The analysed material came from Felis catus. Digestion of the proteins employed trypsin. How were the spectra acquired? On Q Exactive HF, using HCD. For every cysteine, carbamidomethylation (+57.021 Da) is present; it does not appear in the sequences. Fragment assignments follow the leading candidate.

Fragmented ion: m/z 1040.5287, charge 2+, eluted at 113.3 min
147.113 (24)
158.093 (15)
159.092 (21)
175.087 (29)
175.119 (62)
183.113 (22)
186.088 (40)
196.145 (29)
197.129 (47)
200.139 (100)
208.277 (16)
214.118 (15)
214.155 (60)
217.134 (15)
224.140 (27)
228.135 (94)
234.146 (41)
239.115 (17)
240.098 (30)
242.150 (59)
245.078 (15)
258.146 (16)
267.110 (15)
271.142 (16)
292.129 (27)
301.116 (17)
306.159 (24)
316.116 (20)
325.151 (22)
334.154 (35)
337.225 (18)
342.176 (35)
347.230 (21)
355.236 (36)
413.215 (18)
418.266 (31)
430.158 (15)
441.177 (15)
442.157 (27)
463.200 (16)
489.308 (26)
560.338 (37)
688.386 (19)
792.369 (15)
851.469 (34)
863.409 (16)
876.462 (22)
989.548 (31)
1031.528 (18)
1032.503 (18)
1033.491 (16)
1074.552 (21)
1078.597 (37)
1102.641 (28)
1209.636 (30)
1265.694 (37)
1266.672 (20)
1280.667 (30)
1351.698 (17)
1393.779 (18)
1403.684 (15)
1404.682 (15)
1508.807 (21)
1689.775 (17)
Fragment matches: {"175.119": "y1+", "876.462": "y7+", "989.548": "y8+", "1102.641": "y9+", "1265.694": "y10+", "1393.779": "y11+", "1508.807": "y12+", "158.093": "y1-NH3+", "688.386": "y11-H2O++", "239.115": "b2-H2O+", "240.098": "b2-NH3+", "441.177": "b4-H2O+", "442.157": "b4-NH3+", "1031.528": "p-H2O++"}
Putative peptide: QQSDLDKYIILMTLQDR (high)
PTMs: none
Formula: C90H150N24O30S
Precursor error: -11.6 ppm
Matched intensity: 20%
Backbone bonds with an ion: 7 of 16
Source protein: Malic enzyme (ME3, A0ABI7YKI8)
Residues: 198-214
Residues whose order the peaks leave open: Q1-L5, L11-D16